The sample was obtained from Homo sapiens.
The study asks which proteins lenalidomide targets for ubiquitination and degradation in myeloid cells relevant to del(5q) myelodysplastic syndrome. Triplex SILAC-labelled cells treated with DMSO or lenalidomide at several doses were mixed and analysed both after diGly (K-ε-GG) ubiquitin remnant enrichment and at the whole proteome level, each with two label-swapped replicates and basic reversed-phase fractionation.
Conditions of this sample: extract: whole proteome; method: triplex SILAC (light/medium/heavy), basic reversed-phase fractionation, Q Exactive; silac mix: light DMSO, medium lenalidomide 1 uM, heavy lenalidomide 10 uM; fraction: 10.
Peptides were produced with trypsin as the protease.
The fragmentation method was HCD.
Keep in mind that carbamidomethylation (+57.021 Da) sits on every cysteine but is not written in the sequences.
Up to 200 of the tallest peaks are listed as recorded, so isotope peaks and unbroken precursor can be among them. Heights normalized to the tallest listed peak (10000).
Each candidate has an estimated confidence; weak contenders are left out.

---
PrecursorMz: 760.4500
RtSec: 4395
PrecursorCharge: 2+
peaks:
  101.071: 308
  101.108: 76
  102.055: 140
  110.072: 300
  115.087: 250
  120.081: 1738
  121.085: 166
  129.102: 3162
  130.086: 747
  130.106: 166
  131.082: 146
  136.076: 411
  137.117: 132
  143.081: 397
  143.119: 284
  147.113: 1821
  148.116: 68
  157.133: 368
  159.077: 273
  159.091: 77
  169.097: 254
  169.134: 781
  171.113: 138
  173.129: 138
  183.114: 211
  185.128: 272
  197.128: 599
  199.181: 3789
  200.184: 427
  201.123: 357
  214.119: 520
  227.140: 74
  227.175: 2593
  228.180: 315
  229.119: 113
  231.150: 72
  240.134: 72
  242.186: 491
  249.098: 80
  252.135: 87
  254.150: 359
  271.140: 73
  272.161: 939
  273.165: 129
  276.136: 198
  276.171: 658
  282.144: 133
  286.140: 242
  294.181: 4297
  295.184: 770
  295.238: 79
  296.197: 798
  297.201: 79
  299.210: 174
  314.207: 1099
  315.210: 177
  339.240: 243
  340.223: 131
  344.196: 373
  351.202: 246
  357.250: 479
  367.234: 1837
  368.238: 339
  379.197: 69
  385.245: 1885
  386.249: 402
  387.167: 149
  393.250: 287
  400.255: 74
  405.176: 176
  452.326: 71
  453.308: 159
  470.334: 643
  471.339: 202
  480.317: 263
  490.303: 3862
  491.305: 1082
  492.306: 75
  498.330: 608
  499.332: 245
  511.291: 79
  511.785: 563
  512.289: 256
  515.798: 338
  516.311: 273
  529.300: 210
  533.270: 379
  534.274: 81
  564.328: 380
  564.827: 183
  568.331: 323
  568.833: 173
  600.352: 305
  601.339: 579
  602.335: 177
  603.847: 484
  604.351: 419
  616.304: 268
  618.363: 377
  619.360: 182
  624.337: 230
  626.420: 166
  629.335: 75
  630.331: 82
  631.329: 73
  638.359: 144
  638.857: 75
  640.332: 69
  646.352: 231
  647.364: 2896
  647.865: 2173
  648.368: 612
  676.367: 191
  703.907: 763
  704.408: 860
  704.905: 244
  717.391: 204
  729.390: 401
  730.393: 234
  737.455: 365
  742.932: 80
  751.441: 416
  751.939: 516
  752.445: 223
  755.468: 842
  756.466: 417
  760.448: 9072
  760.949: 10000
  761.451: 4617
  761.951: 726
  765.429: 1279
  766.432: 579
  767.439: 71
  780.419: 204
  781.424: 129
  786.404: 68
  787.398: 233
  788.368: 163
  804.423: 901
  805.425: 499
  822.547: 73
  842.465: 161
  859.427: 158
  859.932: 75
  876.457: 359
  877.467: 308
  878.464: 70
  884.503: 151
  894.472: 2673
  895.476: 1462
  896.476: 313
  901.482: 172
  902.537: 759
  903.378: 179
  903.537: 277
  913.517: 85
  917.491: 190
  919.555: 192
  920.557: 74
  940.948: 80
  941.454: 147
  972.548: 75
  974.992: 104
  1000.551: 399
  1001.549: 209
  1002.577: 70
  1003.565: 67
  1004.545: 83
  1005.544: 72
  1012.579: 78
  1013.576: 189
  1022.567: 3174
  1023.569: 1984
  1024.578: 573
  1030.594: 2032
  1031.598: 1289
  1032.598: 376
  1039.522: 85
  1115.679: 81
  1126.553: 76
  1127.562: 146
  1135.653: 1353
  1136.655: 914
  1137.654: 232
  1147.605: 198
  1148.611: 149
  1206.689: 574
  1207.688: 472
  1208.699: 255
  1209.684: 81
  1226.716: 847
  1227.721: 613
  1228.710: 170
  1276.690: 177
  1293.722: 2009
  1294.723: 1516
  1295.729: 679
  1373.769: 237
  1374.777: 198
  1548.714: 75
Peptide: LLSALKEFQPVFK [almost certain, 99%]
Theoretical neutral mass: 1518.8810 Da
Precursor error: +2.9 ppm
Explained intensity: 88%
Bonds covered: 12 of 12
Source protein: HEAT repeat-containing protein 3 (HEATR3, Q7Z4Q2)
Protein positions: 626-638
Taxon: Homo sapiens
Precursor neutral mass: 1518.885 Da
Interpreted peaks:
  147.113 y1
  294.181 y2
  393.250 y3
  490.303 y4
  618.363 y5
  765.429 y6
  894.472 y7
  1022.567 y8
  511.785 y8++
  1135.653 y9
  568.331 y9++
  1206.689 y10
  603.847 y10++
  1293.722 y11
  647.364 y11++
  703.907 y12++
  227.175 b2
  314.207 b3
  385.245 b4
  498.330 b5
  626.420 b6
  755.468 b7
  902.537 b8
  1030.594 b9
  515.798 b9++
  564.328 b10++
  1226.716 b11
  129.102 y1-H2O
  130.086 y1-NH3
  276.171 y2-H2O
  601.339 y5-NH3
  876.457 y7-H2O
  1276.690 y11-NH3
  638.359 y11-H2O++
  296.197 b3-H2O
  367.234 b4-H2O
  480.317 b5-H2O
  737.455 b7-H2O
  1012.579 b9-H2O
  1013.576 b9-NH3
  1209.684 b11-NH3
  199.181 a2
  357.250 a4
  470.334 a5
  751.441 precursor-H2O++
  751.939 precursor-NH3++
  760.448 precursor++
  131.082 internal SA-CO
  157.133 internal AL-CO
  159.077 internal SA
  169.134 internal PV-CO
  173.129 internal LS-CO
  183.114 internal LS-H2O
  185.128 internal AL
  197.128 internal PV
  201.123 internal LS
  242.186 internal LK
  254.150 internal LSA-H2O
  272.161 internal LSA
  276.136 internal FQ
  344.196 internal PVF
  387.167 internal EFQ-H2O
  400.255 internal SALK
  405.176 internal EFQ
  533.270 internal KEFQ
  101.071 immonium Q
  101.108 immonium K
  102.055 immonium E
  120.081 immonium F
  121.085 immonium F M+1
  130.106 y1-H2O M+1
  148.116 y1 M+1
  200.184 a2 M+1
  228.180 b2 M+1
  273.165 internal LSA M+1
  295.184 y2 M+1
  297.201 b3-H2O M+1
  315.210 b3 M+1
  368.238 b4-H2O M+1
  386.249 b4 M+1
  471.339 a5 M+1
  491.305 y4 M+1
  492.306 y4 M+2
  499.332 b5 M+1
  512.289 y8++ M+1
  534.274 internal KEFQ M+1
  564.827 b10++ M+1
  568.833 y9++ M+1
  604.351 y10++ M+1
  638.857 y11-H2O++ M+1
  647.865 y11++ M+1
  648.368 y11++ M+2
  704.408 y12++ M+1
  704.905 y12++ M+2
  752.445 precursor-NH3++ M+1
  756.466 b7 M+1
  760.949 precursor++ M+1
  761.451 precursor++ M+2
  761.951 precursor++ M+3
  766.432 y6 M+1
  767.439 y6 M+2
  877.467 y7-H2O M+1
  878.464 y7-H2O M+2
  895.476 y7 M+1
  896.476 y7 M+2
  903.537 b8 M+1
  1023.569 y8 M+1
  1024.578 y8 M+2
  1031.598 b9 M+1
  1032.598 b9 M+2
  1136.655 y9 M+1
  1137.654 y9 M+2
  1207.688 y10 M+1
  1208.699 y10 M+2
  1227.721 b11 M+1
  1294.723 y11 M+1
  1295.729 y11 M+2